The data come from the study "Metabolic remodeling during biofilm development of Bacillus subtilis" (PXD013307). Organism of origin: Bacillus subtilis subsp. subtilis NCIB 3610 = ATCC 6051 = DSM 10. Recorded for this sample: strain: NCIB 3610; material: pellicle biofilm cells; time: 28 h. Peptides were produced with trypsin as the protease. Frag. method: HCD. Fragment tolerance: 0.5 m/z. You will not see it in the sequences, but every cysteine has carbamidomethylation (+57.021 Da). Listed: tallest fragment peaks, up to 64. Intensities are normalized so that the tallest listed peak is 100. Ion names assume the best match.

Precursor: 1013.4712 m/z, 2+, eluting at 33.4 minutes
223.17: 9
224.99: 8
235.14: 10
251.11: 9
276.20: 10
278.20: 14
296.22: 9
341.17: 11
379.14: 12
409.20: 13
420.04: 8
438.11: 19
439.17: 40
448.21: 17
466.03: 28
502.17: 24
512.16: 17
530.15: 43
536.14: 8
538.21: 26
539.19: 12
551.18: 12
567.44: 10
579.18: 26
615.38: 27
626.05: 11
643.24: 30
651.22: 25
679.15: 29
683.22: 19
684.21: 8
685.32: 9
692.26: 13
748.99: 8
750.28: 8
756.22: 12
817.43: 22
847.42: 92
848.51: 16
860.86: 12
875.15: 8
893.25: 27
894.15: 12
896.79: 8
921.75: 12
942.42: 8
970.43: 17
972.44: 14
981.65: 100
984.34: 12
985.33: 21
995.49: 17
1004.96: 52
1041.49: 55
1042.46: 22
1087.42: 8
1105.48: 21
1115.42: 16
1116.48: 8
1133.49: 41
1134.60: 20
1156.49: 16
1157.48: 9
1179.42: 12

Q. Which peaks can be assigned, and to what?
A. 278.20 y2 | 379.14 y3 | 448.21 b4-NH3 | 539.19 y4 | 651.22 a6 | 679.15 b6 | 683.22 y6 | 684.21 y6+i | 893.25 y8 | 894.15 y8+i | 942.42 a9 | 970.43 b9 | 1004.96 parent-H2O²⁺ | 1105.48 a10 | 1115.42 b10-H2O | 1133.49 b10 | 1134.60 b10+i

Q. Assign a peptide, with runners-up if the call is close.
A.
- RNHGVDSGFYPLGSCTMK (confidence 99%)

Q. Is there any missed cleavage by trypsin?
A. 1 found, after R1.

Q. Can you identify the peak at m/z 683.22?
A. That's y6 at m/z 683.22, in other words the last 6 residues (GSCTMK), charge 1+.

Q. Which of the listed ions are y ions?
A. y2, y3, y4, y6 and y8.

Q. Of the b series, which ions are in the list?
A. b6, b9 and b10.